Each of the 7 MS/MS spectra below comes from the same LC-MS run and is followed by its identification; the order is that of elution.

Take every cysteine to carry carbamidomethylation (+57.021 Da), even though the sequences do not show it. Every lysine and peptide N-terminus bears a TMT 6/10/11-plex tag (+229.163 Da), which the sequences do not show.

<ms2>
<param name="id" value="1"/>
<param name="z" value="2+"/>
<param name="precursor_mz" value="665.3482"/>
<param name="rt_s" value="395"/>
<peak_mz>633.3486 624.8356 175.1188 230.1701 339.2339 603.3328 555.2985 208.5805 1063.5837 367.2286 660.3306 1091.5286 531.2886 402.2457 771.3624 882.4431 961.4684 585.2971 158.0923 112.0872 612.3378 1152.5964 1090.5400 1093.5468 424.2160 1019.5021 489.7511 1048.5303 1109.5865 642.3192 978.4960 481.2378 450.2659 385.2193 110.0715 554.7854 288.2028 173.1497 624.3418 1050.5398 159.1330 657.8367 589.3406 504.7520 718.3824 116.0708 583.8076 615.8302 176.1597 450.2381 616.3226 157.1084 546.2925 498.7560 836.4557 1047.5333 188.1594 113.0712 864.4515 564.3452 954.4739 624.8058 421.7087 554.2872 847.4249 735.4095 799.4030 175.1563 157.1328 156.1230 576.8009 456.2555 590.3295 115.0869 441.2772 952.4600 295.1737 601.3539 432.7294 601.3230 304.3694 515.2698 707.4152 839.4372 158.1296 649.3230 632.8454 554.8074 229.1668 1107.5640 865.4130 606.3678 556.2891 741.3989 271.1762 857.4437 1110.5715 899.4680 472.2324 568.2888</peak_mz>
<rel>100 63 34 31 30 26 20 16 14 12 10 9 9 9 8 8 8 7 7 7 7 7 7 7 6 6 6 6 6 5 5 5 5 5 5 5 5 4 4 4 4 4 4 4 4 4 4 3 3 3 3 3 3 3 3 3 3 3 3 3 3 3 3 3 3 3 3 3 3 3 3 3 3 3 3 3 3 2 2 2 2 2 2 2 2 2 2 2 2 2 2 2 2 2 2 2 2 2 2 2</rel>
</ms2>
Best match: HM(+15.99)REENLR
Match confidence: 99%
Other possibilities: -
Calculated monoisotopic mass: 1328.6822 Da
Intensity explained: 42%
Source protein: Coiled-coil domain-containing protein 6 (CCDC6, Q16204)
Fragment matches: 110.0715 immonium H | 112.0872 immonium R-NH3 | 157.1084 y1-H2O | 158.0923 y1-NH3 | 175.1188 y1 | 230.1701 tag ion | 271.1762 y2-NH3 | 288.2028 y2 | 339.2339 a1 | 367.2286 b1 | 385.2193 y3-NH3 | 402.2457 y3 | 450.2659 b2-CH4SO | 531.2886 y4 | 606.3678 b3-CH4SO | 633.3486 parent-CH4SO(2+) | 642.3192 y5-H2O | 660.3306 y5 | 735.4095 b4-CH4SO | 799.4030 b4 | 864.4515 b5-CH4SO | 899.4680 y7-CH4SO | 978.4960 b6-CH4SO

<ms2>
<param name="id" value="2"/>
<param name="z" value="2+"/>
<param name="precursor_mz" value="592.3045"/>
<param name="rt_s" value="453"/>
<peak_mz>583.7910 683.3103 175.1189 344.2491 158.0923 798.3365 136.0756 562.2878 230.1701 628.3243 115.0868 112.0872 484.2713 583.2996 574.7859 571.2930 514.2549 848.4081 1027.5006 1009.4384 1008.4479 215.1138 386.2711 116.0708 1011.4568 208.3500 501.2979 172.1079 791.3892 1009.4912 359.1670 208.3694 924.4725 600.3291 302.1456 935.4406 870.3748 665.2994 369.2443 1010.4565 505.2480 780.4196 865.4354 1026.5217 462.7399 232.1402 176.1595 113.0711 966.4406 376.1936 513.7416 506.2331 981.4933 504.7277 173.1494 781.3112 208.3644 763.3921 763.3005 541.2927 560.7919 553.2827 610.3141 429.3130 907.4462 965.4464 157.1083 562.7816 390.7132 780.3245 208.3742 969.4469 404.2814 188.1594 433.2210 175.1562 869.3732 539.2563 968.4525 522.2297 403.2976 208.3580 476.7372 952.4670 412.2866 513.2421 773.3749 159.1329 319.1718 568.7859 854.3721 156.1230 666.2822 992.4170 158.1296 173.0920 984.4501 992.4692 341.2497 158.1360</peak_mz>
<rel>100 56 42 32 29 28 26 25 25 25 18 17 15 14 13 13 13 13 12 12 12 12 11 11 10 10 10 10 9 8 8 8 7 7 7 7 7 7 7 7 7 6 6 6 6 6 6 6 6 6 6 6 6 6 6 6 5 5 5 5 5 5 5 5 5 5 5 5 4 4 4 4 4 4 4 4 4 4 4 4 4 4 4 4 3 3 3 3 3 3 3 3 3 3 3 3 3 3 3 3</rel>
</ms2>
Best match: RDGSYGSGR
Match confidence: 99%
Other possibilities: -
Calculated monoisotopic mass: 1182.5944 Da
Intensity explained: 57%
Source protein: Serine/arginine-rich splicing factor 4 (SRSF4, Q08170)
Fragment matches: 112.0872 immonium R-NH3 | 136.0756 immonium Y | 157.1083 y1-H2O | 158.0923 y1-NH3 | 175.1189 y1 | 215.1138 y2-NH3 | 230.1701 tag ion | 232.1402 y2 | 302.1456 y3-NH3 | 319.1718 y3 | 359.1670 y4-NH3 | 376.1936 y4 | 386.2711 b1 | 433.2210 b6(2+) | 476.7372 b7(2+) | 484.2713 b2-NH3 | 501.2979 b2 | 505.2480 b8(2+) | 522.2297 y5-NH3 | 539.2563 y5 | 541.2927 b3-NH3 | 583.2996 parent-H2O(2+) | 583.7910 parent-NH3(2+) | 628.3243 b4-NH3 | 665.2994 y7-H2O | 666.2822 y7-NH3 | 683.3103 y7 | 780.3245 y8-H2O | 781.3112 y8-NH3 | 791.3892 b5-NH3 | 798.3365 y8 | 848.4081 b6-NH3 | 865.4354 b6 | 924.4725 a7 | 935.4406 b7-NH3 | 952.4670 b7 | 981.4933 a8 | 992.4692 b8-NH3 | 1009.4912 b8

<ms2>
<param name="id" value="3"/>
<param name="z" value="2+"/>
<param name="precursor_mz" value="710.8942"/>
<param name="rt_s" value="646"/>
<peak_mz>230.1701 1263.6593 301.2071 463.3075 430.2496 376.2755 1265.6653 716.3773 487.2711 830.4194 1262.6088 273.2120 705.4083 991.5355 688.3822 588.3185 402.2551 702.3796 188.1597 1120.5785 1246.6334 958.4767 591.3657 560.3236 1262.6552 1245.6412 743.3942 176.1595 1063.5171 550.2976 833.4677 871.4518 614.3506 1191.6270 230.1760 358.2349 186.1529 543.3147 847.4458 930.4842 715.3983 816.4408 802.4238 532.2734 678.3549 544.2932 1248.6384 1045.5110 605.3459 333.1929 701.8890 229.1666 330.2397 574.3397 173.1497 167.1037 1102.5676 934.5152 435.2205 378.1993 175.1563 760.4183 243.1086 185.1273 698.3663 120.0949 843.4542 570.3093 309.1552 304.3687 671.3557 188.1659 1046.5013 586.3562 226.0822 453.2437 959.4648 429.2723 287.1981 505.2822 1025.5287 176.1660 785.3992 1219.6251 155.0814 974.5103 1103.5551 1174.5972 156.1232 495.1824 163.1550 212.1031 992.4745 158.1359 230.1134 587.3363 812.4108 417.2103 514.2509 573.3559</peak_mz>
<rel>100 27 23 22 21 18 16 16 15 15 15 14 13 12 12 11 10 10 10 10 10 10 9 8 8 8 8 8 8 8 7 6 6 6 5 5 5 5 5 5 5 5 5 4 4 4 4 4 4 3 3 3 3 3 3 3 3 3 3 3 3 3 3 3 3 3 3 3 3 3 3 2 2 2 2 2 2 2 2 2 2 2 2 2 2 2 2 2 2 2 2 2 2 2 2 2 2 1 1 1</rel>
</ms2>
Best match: AEGTQNQSK
Match confidence: 99%
Other possibilities: -
Calculated monoisotopic mass: 1419.7724 Da
Intensity explained: 59%
Source protein: Ribosome-binding protein 1 (RRBP1, Q9P2E9)
Fragment matches: 212.1031 int(TQ-H2O) | 230.1134 int(TQ) | 230.1701 tag ion | 243.1086 int(QN) | 273.2120 a1 | 301.2071 b1 | 376.2755 y1 | 402.2551 a2 | 430.2496 b2 | 463.3075 y2 | 487.2711 b3 | 560.3236 a4 | 570.3093 b4-H2O | 573.3559 y3-H2O | 574.3397 y3-NH3 | 588.3185 b4 | 591.3657 y3 | 688.3822 y4-NH3 | 698.3663 b5-H2O | 701.8890 parent-H2O(2+) | 702.3796 parent-NH3(2+) | 705.4083 y4 | 716.3773 b5 | 802.4238 a6 | 812.4108 b6-H2O | 816.4408 y5-NH3 | 830.4194 b6 | 833.4677 y5 | 930.4842 a7 | 934.5152 y6 | 958.4767 b7 | 974.5103 y7-NH3 | 991.5355 y7 | 1045.5110 b8 | 1102.5676 y8-H2O | 1103.5551 y8-NH3 | 1120.5785 y8

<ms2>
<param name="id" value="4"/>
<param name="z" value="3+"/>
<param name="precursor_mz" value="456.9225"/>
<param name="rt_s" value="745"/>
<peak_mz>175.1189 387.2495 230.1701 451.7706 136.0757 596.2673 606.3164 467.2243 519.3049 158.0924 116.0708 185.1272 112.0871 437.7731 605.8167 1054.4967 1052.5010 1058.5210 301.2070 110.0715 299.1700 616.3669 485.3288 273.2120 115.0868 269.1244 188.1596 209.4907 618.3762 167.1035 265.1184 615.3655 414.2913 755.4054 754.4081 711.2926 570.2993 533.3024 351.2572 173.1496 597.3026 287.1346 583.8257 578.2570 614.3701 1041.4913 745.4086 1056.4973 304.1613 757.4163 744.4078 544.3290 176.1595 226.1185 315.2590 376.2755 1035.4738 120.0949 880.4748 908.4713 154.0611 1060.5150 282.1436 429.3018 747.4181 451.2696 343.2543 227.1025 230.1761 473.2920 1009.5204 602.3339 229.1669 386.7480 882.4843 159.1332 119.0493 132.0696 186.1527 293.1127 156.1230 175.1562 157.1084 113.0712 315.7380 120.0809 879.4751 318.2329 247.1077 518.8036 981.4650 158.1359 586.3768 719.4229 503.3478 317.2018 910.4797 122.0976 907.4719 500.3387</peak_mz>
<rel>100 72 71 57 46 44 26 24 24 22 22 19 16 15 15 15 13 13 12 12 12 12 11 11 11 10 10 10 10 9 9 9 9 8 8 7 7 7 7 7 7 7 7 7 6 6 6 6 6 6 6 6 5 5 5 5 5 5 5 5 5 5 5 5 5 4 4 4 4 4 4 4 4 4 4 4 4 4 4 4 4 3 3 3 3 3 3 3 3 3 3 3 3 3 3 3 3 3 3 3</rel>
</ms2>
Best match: AKDEYER
Match confidence: 99%
Other possibilities: -
Calculated monoisotopic mass: 1367.7451 Da
Intensity explained: 48%
Source protein: mRNA-decapping enzyme 1A (DCP1A, Q9NPI6)
Fragment matches: 112.0871 immonium R-NH3 | 136.0757 immonium Y | 157.1084 y1-H2O | 158.0924 y1-NH3 | 175.1189 y1 | 230.1701 tag ion | 273.2120 a1 | 287.1346 y2-NH3 | 301.2070 b1 | 304.1613 y2 | 387.2495 b3(2+) | 451.7706 b4(2+) | 467.2243 y3 | 533.3024 b5(2+) | 578.2570 y4-H2O | 596.2673 y4 | 602.3339 int(KDE) | 711.2926 y5

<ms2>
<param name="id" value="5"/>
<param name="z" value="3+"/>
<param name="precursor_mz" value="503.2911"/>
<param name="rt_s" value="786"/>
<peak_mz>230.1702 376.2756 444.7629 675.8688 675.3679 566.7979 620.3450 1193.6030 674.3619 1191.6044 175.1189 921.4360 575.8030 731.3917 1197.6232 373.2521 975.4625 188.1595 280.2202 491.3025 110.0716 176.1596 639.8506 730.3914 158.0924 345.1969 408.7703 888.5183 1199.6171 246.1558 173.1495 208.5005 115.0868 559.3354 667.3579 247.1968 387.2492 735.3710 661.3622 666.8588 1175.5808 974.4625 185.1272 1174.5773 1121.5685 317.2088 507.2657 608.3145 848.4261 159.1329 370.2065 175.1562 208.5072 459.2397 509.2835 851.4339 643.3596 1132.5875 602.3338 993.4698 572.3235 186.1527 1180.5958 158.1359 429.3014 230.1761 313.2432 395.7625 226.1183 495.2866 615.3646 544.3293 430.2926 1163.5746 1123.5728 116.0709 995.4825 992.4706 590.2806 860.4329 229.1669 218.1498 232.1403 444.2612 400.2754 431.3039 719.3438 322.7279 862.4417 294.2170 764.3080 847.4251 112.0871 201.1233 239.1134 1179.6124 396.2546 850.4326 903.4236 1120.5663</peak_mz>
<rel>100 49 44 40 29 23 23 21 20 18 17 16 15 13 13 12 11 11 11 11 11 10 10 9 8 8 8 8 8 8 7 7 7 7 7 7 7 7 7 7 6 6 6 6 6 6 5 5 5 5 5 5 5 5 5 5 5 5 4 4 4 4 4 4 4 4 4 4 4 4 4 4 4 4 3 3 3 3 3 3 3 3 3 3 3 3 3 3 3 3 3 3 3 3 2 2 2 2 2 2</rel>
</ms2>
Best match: KGEDEDK
Match confidence: 99%
Other possibilities: -
Calculated monoisotopic mass: 1506.8498 Da
Intensity explained: 36%
Source protein: Proteasome activator complex subunit 1 (PSME1, Q06323)
Fragment matches: 230.1702 tag ion | 246.1558 y2(2+) | 294.2170 b1(2+) | 322.7279 b2(2+) | 376.2756 y1 | 387.2492 b3(2+) | 444.7629 b4(2+) | 491.3025 y2 | 509.2835 b5(2+) | 566.7979 b6(2+) | 602.3338 y3-H2O | 620.3450 y3 | 735.3710 y4 | 888.5183 b4 | 903.4236 y6-H2O | 921.4360 y6 | 1132.5875 b6

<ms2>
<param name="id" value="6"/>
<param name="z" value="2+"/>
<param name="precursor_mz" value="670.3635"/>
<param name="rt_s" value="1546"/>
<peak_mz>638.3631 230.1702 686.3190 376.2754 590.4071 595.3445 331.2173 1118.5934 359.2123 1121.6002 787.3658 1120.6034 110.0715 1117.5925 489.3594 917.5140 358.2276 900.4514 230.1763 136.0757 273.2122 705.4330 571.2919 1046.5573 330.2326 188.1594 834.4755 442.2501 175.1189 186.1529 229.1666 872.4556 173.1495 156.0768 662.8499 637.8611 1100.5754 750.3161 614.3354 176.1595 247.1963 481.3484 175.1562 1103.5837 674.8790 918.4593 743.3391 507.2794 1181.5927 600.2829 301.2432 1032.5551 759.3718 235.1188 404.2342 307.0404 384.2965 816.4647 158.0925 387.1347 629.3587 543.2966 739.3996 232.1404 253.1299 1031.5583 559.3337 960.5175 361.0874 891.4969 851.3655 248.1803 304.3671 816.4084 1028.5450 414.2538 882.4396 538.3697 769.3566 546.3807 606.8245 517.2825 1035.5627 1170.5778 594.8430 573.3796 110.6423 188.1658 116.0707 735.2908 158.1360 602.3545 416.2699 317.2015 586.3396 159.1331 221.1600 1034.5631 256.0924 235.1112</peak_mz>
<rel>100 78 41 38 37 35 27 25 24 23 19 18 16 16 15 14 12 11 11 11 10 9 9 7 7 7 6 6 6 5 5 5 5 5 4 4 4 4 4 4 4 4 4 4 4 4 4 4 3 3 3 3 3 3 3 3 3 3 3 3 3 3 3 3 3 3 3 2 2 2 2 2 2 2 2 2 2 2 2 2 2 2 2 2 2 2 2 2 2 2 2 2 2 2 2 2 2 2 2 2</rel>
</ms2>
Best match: EM(+15.99)EDTIK
Match confidence: 99%
Other possibilities: -
Calculated monoisotopic mass: 1338.7107 Da
Intensity explained: 53%
Source protein: Dystonin (DST, Q03001)
Fragment matches: 230.1702 tag ion | 331.2173 a1 | 359.2123 b1 | 376.2754 y1 | 442.2501 b2-CH4SO | 489.3594 y2 | 571.2919 b3-CH4SO | 573.3796 y3-NH3 | 590.4071 y3 | 638.3631 parent-CH4SO(2+) | 686.3190 b4-CH4SO | 705.4330 y4 | 750.3161 b4 | 787.3658 b5-CH4SO | 816.4647 y5-H2O | 834.4755 y5 | 851.3655 b5 | 900.4514 b6-CH4SO | 917.5140 y6-CH4SO

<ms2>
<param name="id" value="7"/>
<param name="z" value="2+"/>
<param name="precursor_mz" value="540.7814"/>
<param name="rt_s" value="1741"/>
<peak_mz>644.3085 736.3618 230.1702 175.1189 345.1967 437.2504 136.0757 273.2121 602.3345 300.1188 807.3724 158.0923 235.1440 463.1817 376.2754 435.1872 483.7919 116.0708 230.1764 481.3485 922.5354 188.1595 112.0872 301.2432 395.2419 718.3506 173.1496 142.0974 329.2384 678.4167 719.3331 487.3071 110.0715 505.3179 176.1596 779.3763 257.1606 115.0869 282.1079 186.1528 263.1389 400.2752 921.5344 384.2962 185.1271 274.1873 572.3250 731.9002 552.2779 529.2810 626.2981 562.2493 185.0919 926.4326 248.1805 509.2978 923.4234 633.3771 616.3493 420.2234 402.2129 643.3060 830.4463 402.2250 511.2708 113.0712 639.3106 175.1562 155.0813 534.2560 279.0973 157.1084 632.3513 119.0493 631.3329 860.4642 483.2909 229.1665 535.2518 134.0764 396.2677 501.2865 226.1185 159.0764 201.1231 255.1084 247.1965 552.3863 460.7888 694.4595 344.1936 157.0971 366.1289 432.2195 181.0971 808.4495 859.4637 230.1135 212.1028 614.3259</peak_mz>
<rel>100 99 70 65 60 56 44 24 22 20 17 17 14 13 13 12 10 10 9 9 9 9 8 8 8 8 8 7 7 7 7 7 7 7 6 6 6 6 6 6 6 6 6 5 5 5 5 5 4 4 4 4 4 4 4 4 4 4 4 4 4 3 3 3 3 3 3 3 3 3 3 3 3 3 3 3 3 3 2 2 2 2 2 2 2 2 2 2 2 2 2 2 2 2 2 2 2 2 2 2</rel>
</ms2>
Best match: DPSDYVR
Match confidence: 99%
Other possibilities: -
Calculated monoisotopic mass: 1079.5450 Da
Intensity explained: 66%
Source protein: RNA-binding protein 42 (RBM42, Q9BTD8)
Fragment matches: 112.0872 immonium R-NH3 | 136.0757 immonium Y | 157.0971 int(PS-CO) | 157.1084 y1-H2O | 158.0923 y1-NH3 | 175.1189 y1 | 185.0919 int(PS) | 230.1702 tag ion | 235.1440 int(YV-CO) | 257.1606 y2-NH3 | 263.1389 int(YV) | 274.1873 y2 | 279.0973 int(DY) | 282.1079 int(PSD-H2O) | 300.1188 int(PSD) | 345.1967 b1 | 366.1289 int(SDY) | 420.2234 y3-NH3 | 437.2504 y3 | 463.1817 int(PSDY) | 501.2865 a3 | 511.2708 b3-H2O | 529.2810 b3 | 535.2518 y4-NH3 | 552.2779 y4 | 562.2493 int(PSDYV) | 626.2981 b4-H2O | 639.3106 y5 | 644.3085 b4 | 718.3506 y6-H2O | 719.3331 y6-NH3 | 736.3618 y6 | 779.3763 a5 | 807.3724 b5

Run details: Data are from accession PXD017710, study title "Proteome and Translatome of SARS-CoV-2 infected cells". Sample species: Homo sapiens. Human cells were infected with SARS-CoV-2 and their proteome and translatome were profiled at 2, 6, 10 and 24 hours after infection. Samples were multiplexed with TMT labelling, with a bridge channel of control sample, and the pooled multiplex was fractionated by high-pH reversed-phase chromatography. The sample: run type: fraction series; material: cells; fraction: 2. Protein cleavage by trypsin. Acquired on Q Exactive HF with HCD.